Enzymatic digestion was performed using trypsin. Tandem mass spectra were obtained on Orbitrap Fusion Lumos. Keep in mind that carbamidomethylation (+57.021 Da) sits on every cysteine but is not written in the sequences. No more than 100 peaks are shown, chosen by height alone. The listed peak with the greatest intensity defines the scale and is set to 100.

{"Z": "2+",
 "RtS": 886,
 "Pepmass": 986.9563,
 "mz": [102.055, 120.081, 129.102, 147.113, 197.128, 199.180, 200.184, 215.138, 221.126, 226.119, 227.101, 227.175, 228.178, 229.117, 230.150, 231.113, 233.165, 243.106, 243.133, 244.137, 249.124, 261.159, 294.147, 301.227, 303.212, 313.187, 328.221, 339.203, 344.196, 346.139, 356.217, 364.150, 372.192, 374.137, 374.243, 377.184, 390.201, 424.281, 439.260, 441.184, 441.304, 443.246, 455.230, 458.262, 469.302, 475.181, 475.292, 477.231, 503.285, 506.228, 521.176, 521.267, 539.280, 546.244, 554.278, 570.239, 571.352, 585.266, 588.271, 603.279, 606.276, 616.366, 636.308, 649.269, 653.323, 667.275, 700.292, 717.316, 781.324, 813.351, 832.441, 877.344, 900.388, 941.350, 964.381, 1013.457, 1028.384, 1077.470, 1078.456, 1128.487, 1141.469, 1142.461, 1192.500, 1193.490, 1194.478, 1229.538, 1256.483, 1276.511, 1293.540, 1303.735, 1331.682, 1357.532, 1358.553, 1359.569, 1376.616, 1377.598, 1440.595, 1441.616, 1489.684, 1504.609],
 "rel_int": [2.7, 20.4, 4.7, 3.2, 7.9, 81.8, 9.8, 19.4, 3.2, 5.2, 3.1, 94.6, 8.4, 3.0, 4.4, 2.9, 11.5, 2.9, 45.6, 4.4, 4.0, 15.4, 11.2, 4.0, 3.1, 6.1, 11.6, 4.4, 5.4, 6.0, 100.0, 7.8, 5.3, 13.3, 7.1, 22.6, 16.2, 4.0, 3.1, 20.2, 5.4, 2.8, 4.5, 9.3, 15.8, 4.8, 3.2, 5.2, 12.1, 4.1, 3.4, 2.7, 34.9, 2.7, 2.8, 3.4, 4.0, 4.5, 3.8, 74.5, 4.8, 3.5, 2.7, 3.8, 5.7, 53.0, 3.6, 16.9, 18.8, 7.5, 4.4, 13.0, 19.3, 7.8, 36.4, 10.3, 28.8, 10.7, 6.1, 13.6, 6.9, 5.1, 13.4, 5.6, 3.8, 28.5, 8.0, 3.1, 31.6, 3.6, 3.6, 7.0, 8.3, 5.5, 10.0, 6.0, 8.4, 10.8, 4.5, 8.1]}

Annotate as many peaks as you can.
147.11 y1, 294.15 y2, 441.18 y3, 667.28 y5, 781.32 y6, 941.35 y7, 1028.38 y8, 1141.47 y9, 1256.48 y10, 1357.53 y11, 1504.61 y12, 227.18 b2, 356.22 b3, 469.30 b4, 616.37 b5, 832.44 b7, 129.10 y1-H2O, 230.15 y2-CH4SO, 377.18 y3-CH4SO, 506.23 y4-CH4SO, 603.28 y5-CH4SO, 649.27 y5-H2O, 964.38 y8-CH4SO, 1077.47 y9-CH4SO, 1192.50 y10-CH4SO, 1293.54 y11-CH4SO, 199.18 a2, 328.22 a3, 441.30 a4, 215.14 int(LE-CO), 221.13 int(FT-CO), 227.10 int(PE), 229.12 int(DL), 231.11 int(FT-H2O), 233.17 int(LF-CO), 243.13 int(LE), 249.12 int(FT), 261.16 int(LF), 346.14 int(FTD-H2O), 364.15 int(FTD), 372.19 int(ELF-H2O), 374.14 int(PEM[Oxidation]), 390.20 int(ELF), 477.23 int(LFTD), 503.29 int(LELF), 521.18 int(PEM[Oxidation]M[Oxidation]), 102.06 Imm-E, 120.08 Imm-F, 200.18 a2 isotope, 228.18 b2 isotope, 244.14 int(LE) isotope

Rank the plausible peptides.
LLELFTDLSCNPEM[Oxidation]M[Oxidation]K
Conf.: secure, 99%
Could also be: none found

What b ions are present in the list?
b2, b3, b4, b5 and b7.

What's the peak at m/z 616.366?
m/z 616.366, ion b5, the first 5 residues (LLELF), charge 1+.

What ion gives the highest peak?
The peak at m/z 356.217 is b3: the first 3 residues (LLE), charge 1+.

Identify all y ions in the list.
y1, y2, y3, y5, y6, y7, y8, y9, y10, y11 and y12.